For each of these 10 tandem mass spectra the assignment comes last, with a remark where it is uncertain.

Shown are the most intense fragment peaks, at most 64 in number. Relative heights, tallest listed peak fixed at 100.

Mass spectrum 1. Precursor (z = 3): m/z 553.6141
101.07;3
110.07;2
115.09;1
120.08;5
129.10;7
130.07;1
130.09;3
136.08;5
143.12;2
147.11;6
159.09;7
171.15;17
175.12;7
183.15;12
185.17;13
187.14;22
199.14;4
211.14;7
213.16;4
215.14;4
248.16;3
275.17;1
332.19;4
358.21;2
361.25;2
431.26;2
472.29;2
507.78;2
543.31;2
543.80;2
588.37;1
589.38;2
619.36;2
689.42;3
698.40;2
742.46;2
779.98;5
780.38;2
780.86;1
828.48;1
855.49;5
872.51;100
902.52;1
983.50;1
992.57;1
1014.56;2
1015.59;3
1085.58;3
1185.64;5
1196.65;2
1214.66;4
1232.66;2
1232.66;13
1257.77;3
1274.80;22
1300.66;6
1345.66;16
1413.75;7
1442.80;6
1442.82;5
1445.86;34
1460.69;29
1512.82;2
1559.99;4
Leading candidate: VVDGWDDPRFPTVR
Match confidence: 99%
Formula: C75H111N21O22
Intensity explained: 43%
Order not fixed by the main ion series: G4-D7, P8-R9, P11-V13
Marked peaks:
- 175.12: y1
- 472.29: y4
- 619.36: y5
- 872.51: y7
- 1345.66: y11
- 1460.69: y12
- 199.14: b2
- 855.49: y7-NH3
- 171.15: a2
- 698.40: int PRFPTV
- 120.08: immonium F
- 159.09: immonium W

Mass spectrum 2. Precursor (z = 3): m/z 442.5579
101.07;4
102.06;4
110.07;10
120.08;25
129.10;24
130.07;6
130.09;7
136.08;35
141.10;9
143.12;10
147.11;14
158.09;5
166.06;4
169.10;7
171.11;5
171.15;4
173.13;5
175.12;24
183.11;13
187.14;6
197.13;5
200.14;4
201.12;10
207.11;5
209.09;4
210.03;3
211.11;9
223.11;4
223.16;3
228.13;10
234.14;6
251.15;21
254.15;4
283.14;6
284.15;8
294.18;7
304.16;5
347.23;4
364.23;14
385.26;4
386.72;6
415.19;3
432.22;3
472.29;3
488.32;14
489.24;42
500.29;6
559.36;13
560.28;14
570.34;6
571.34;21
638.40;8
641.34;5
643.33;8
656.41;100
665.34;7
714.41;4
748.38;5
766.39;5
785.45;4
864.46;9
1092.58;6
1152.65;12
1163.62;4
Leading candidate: LHLWDTAGQER
Match confidence: 99%
Formula: C58H88N18O18
Intensity explained: 26%
Order not fixed by the main ion series: L1-H2, W4-D5
Marked peaks:
- 175.12: y1
- 304.16: y2
- 432.22: y3
- 489.24: y4
- 560.28: y5
- 251.15: b2
- 364.23: b3
- 665.34: b5
- 766.39: b6
- 158.09: y1-NH3
- 415.19: y3-NH3
- 748.38: b6-H2O
- 223.16: a2
- 101.07: immonium Q
- 102.06: immonium E
- 110.07: immonium H

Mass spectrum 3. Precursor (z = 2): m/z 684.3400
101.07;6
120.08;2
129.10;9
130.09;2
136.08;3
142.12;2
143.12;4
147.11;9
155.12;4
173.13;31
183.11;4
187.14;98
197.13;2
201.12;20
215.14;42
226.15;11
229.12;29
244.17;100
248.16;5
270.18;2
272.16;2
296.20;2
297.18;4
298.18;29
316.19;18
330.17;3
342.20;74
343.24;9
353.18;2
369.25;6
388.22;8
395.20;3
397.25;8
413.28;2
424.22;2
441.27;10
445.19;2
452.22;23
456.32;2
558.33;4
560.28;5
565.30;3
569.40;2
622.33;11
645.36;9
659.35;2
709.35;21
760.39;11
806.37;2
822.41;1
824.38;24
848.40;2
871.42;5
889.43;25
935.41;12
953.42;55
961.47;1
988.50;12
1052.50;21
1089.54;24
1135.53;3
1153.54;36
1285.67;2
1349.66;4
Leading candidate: TLTVEDSGIGM[Oxidation]TK
Match confidence: 99%
Formula: C56H98N14O23S
Intensity explained: 69%
Order not fixed by the main ion series: T1-L2
Marked peaks:
- 147.11: y1
- 248.16: y2
- 395.20: y3
- 452.22: y4
- 565.30: y5
- 622.33: y6
- 709.35: y7
- 824.38: y8
- 953.42: y9
- 1052.50: y10
- 1153.54: y11
- 215.14: b2
- 316.19: b3
- 129.10: y1-H2O
- 130.09: y1-NH3
- 388.22: y4-CH4SO
- 558.33: y6-CH4SO
- 645.36: y7-CH4SO
- 760.39: y8-CH4SO
- 806.37: y8-H2O
- 889.43: y9-CH4SO
- 935.41: y9-H2O
- 988.50: y10-CH4SO
- 1089.54: y11-CH4SO
- 1135.53: y11-H2O
- 197.13: b2-H2O
- 298.18: b3-H2O
- 397.25: b4-H2O
- 187.14: a2
- 173.13: int TV-CO
- 183.11: int TV-H2O
- 201.12: int TV
- 229.12: int VE
- 330.17: int TVE
- 445.19: int TVED

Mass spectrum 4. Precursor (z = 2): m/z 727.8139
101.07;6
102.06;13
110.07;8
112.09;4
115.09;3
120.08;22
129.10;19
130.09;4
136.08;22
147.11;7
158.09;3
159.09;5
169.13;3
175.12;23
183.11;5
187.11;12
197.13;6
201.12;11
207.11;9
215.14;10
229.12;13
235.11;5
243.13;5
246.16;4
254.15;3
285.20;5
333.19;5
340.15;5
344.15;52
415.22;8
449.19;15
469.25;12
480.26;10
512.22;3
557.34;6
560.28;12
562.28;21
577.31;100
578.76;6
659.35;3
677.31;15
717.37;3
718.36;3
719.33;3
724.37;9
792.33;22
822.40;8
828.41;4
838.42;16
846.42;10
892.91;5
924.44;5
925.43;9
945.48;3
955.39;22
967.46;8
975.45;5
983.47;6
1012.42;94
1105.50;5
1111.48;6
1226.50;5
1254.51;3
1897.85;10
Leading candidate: LDDVGYDDIGGC[Carbamidomethyl]R
Match confidence: 99%
Formula: C59H91N17O24S
Intensity explained: 43%
Order not fixed by the main ion series: L1-D2, G10-C12
Marked peaks:
- 175.12: y1
- 449.19: y4
- 562.28: y5
- 677.31: y6
- 792.33: y7
- 955.39: y8
- 1012.42: y9
- 1111.48: y10
- 1226.50: y11
- 229.12: b2
- 344.15: b3
- 158.09: y1-NH3
- 201.12: a2
- 112.09: immonium R-NH3
- 136.08: immonium Y

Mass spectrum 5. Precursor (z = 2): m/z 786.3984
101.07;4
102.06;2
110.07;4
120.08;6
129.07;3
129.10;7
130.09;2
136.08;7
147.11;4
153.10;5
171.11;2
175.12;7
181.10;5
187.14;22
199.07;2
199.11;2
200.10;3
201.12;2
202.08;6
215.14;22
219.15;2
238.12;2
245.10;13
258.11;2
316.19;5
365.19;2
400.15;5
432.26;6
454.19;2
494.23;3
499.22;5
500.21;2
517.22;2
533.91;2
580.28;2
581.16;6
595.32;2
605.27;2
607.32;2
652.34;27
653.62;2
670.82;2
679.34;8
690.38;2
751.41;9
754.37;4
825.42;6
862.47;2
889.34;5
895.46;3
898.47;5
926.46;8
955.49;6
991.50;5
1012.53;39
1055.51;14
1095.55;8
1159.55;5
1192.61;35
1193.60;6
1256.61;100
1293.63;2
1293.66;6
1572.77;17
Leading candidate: TITPM[Oxidation]GGFVGYGTVR
Match confidence: 99%
Formula: C70H110N18O21S
Intensity explained: 68%
Order not fixed by the main ion series: T1-I2, G12-V14
Marked peaks:
- 175.12: y1
- 432.26: y4
- 595.32: y5
- 652.34: y6
- 751.41: y7
- 898.47: y8
- 955.49: y9
- 1012.53: y10
- 1159.55: y11
- 580.28: y11^2
- 1256.61: y12
- 679.34: y13^2
- 215.14: b2
- 316.19: b3
- 1192.61: y12-CH4SO
- 1293.66: y13-CH4SO
- 670.82: y13-NH3^2
- 187.14: a2
- 171.11: int TP-CO
- 181.10: int TP-H2O
- 199.11: int TP
- 201.12: int TV
- 245.10: int PM[Oxidation]
- 605.27: int PM[Oxidation]GGFV
- 120.08: immonium F
- 136.08: immonium Y

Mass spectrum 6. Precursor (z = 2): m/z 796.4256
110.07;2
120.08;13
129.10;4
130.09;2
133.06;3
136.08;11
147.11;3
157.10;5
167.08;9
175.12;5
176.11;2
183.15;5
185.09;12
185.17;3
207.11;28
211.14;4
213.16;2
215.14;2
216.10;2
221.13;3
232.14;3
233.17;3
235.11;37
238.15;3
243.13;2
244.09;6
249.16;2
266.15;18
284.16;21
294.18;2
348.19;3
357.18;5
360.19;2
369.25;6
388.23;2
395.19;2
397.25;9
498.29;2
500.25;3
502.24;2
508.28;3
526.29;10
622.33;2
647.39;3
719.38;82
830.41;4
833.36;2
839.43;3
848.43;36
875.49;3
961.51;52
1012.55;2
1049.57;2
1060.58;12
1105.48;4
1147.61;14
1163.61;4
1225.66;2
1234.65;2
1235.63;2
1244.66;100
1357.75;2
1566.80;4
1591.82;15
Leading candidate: SFIPSVIEPSFGVGR
Match confidence: 99%
Formula: C74H114N18O21
Intensity explained: 82%
Order not fixed by the main ion series: S1-F2, S10-F11, G12-V13
Marked peaks:
- 175.12: y1
- 232.14: y2
- 388.23: y4
- 622.33: y6
- 719.38: y7
- 360.19: y7^2
- 848.43: y8
- 961.51: y9
- 1060.58: y10
- 1147.61: y11
- 1244.66: y12
- 1357.75: y13
- 235.11: b2
- 348.19: b3
- 830.41: y8-H2O
- 207.11: a2
- 129.10: int GV-CO
- 157.10: int GV
- 167.08: int PS-H2O
- 183.15: int IP-CO
- 185.09: int PS
- 185.17: int VI-CO
- 211.14: int IP
- 213.16: int VI
- 215.14: int IE-CO
- 243.13: int IE
- 266.15: int PSV-H2O
- 284.16: int PSV
- 397.25: int IPSV
- 526.29: int PSVIE
- 120.08: immonium F

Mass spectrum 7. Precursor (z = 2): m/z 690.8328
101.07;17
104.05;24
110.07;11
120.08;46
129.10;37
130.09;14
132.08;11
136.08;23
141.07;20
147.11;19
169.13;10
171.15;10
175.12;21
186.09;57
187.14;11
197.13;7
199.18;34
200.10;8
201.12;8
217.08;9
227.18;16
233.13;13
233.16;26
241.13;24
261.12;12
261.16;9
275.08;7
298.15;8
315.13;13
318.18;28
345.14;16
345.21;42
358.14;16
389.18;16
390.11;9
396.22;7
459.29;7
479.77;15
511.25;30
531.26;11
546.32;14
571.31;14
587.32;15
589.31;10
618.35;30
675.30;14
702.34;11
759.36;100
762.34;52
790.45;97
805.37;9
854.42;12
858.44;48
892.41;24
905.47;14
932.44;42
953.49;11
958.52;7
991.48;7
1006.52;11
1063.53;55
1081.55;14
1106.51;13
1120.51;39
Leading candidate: FLGMGISGGEEGAR
Match confidence: 90%
Formula: C58H93N17O20S
Intensity explained: 22%
Order not fixed by the main ion series: F1-L2, G5-I6, G8-A13
Marked peaks:
- 175.12: y1
- 675.30: y7
- 762.34: y8
- 932.44: y10
- 1120.51: y12
- 261.16: b2
- 318.18: b3
- 233.16: a2
- 104.05: immonium M
- 120.08: immonium F

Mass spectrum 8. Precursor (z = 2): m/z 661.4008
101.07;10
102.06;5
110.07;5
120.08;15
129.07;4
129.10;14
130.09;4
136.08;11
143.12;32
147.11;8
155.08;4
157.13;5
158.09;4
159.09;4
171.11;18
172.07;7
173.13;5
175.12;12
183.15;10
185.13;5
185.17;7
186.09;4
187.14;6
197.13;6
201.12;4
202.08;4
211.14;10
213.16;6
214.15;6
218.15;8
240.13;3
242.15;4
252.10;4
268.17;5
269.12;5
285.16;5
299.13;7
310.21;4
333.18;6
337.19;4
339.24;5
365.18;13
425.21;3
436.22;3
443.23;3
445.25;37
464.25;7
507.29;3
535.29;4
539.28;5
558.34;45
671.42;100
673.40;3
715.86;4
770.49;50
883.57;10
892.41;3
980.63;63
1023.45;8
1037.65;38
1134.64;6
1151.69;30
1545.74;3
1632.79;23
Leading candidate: AVNGPLVILGNVR
Match confidence: 99%
Formula: C59H104N18O16
Intensity explained: 67%
Order not fixed by the main ion series: A1-V2, G10-V12
Marked peaks:
- 175.12: y1
- 445.25: y4
- 558.34: y5
- 671.42: y6
- 770.49: y7
- 883.57: y8
- 980.63: y9
- 1037.65: y10
- 1151.69: y11
- 171.11: b2
- 285.16: b3
- 158.09: y1-NH3
- 535.29: b6-NH3
- 143.12: a2
- 155.08: int GP
- 172.07: int NG
- 183.15: int PL-CO
- 185.17: int LV-CO
- 211.14: int PL
- 213.16: int LV
- 268.17: int GPL
- 269.12: int NGP
- 310.21: int PLV

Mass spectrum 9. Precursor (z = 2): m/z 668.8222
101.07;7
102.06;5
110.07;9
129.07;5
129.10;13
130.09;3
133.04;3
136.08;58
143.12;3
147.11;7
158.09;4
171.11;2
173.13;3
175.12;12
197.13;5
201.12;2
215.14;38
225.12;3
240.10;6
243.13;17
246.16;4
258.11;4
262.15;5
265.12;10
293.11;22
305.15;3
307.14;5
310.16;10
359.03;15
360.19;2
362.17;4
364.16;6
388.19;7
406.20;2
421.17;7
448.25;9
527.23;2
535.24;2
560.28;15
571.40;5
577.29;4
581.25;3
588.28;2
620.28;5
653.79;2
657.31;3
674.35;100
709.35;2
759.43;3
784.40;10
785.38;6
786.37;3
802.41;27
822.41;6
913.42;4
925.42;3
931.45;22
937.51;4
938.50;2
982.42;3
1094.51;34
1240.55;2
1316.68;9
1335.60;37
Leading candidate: EIYEQPESVSR
Match confidence: 99%
Formula: C57H89N15O22
Intensity explained: 66%
Order not fixed by the main ion series: E1-I2, S8-V9
Marked peaks:
- 175.12: y1
- 262.15: y2
- 448.25: y4
- 577.29: y5
- 674.35: y6
- 802.41: y7
- 931.45: y8
- 1094.51: y9
- 243.13: b2
- 406.20: b3
- 535.24: b4
- 158.09: y1-NH3
- 657.31: y6-NH3
- 784.40: y7-H2O
- 785.38: y7-NH3
- 225.12: b2-H2O
- 388.19: b3-H2O
- 102.06: a1
- 215.14: a2
- 240.10: int EQ-H2O
- 258.11: int EQ
- 265.12: int YE-CO
- 293.11: int YE
- 421.17: int YEQ
- 101.07: immonium Q
- 136.08: immonium Y

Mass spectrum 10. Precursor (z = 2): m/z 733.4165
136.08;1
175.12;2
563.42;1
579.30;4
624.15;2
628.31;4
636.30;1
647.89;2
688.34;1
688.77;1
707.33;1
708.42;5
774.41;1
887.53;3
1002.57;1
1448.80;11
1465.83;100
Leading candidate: RAVHDVVLVGGSTR
Match confidence: 60%
Marked peaks:
- 175.12: y1
- 887.53: y9
- 1002.57: y10
- 579.30: b5
- 1465.83: parent

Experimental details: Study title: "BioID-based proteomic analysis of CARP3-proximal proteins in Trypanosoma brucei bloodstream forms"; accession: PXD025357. Sample organism: Trypanosoma brucei. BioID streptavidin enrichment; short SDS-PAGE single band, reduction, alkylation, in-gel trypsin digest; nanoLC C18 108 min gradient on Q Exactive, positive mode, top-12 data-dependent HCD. Proteolysis: trypsin. MS used: Q Exactive. Note that fragments of known charge are reported as if singly charged.